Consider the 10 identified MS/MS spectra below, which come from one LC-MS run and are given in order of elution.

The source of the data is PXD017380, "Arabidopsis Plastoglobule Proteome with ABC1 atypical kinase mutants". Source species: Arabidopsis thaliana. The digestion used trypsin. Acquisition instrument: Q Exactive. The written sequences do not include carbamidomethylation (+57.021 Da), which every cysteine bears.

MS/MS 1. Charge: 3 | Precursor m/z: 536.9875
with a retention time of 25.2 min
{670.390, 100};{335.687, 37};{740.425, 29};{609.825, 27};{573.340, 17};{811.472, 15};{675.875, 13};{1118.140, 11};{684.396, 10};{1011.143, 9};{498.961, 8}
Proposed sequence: KIQQELAKPGVLER, good
Ion assignments:
670.39  y_6
740.43  b_6
573.34  y_5
811.47  b_7
675.88  y_12-NH3^2
684.40  y_12^2

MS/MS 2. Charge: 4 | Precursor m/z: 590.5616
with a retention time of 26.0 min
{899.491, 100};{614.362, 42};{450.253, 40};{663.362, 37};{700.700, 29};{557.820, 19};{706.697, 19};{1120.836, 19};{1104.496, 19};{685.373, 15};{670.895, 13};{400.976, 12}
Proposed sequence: EIEM(ox)QKEDLLSKPEQIREK, good
Ion assignments:
899.49  y_7
614.36  y_10^2
450.25  y_7^2
663.36  y_16^3
557.82  y_9^2
670.90  y_11^2

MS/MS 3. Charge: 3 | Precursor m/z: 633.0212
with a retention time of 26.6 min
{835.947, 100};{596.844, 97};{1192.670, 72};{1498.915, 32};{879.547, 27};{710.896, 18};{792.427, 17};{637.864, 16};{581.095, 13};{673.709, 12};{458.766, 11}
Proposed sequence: ILSYLDPSEPKHEKLK, good
Ion assignments:
835.95  y_14^2
596.84  y_10^2
1192.67  y_10
879.55  y_7
710.90  y_12^2
792.43  y_13^2

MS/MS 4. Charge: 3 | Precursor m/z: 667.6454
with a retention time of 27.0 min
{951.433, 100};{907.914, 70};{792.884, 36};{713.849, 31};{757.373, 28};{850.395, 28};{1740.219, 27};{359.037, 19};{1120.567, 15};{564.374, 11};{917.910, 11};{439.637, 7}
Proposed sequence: VSDDASSSVYTNSEDRLR, good
Ion assignments:
951.43  y_17^2
907.91  y_16^2
792.88  y_14^2
713.85  y_12^2
757.37  y_13^2
850.40  y_15^2

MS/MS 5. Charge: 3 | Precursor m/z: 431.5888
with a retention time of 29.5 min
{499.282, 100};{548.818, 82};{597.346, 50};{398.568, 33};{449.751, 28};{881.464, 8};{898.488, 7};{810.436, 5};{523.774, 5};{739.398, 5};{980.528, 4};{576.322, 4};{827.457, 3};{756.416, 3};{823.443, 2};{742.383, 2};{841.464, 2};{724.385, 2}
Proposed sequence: VPVVAAYVYRR, firm
Ion assignments:
499.28  y_8^2
548.82  y_9^2
597.35  y_10^2
398.57  y_10^3
449.75  y_7^2
881.46  y_7-NH3
898.49  y_7
810.44  y_6-NH3
739.40  y_5-NH3
980.53  y_8-NH3
576.32  y_4-NH3
827.46  y_6
756.42  y_5

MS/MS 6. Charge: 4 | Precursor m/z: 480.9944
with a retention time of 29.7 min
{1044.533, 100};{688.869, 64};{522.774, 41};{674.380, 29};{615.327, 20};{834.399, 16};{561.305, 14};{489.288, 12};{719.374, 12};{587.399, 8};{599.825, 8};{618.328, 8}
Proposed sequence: FYAYFGKPIDTEGREK, good
Ion assignments:
1044.53  y_9
688.87  y_12^2
522.77  y_9^2
615.33  y_11^2
834.40  y_7
489.29  y_4
719.37  y_6
618.33  y_5

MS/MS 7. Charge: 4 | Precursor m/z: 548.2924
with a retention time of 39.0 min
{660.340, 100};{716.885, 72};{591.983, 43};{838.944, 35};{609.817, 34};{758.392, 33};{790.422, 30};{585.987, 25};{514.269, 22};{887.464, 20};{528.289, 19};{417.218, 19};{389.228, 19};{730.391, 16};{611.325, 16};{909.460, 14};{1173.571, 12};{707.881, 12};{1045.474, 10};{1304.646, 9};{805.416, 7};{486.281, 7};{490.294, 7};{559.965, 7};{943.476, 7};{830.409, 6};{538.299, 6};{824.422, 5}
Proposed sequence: YGPVPPFLTYFRFDSAGKK, good
Ion assignments:
660.34  y_11^2
716.89  y_12^2
591.98  y_15^3
838.94  y_14^2
609.82  y_10^2
758.39  b_7
790.42  y_13^2
514.27  b_5
887.46  y_15^2
528.29  y_9^2
417.22  b_4
730.39  a_7
611.33  b_6
707.88  y_12-H2O^2
490.29  y_5

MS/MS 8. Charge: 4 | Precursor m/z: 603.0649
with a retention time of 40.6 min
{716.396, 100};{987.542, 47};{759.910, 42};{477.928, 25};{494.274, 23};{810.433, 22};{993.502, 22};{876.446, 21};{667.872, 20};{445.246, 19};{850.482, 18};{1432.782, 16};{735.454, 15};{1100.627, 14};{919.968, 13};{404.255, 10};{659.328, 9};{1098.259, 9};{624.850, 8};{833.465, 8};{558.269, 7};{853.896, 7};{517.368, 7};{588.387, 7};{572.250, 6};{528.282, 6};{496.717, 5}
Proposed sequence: DVPIFSMTSPSFLHDFAITKR, firm
Ion assignments:
716.40  y_12^2
987.54  y_8
759.91  y_13^2
477.93  y_12^3
494.27  y_8^2
810.43  y_14^2
667.87  y_11^2
445.25  internal PIFS
850.48  y_7
735.45  y_6
1100.63  y_9
588.39  y_5

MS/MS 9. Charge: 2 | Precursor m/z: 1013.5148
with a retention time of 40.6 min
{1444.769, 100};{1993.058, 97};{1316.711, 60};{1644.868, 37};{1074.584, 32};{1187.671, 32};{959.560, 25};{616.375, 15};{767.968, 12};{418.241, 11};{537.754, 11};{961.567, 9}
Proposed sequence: M(ox)FSSIQELDTEIVVATAR, good
Ion assignments:
1444.77  y_13
1316.71  y_12
1644.87  y_15
1074.58  y_10
1187.67  y_11
959.56  y_9
616.38  y_6
418.24  y_4

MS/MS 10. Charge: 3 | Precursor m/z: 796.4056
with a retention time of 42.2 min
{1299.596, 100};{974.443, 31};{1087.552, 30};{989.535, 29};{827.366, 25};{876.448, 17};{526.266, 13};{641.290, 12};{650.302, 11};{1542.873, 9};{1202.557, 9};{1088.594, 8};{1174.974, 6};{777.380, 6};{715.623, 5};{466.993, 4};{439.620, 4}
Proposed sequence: LYADKADVLVPDIFWDYTSR, good
Ion assignments:
1299.60  y_10
974.44  y_7
989.54  b_9
827.37  y_6
876.45  b_8
526.27  y_4
641.29  y_5
650.30  y_10^2
1202.56  y_9
1088.59  b_10
777.38  b_7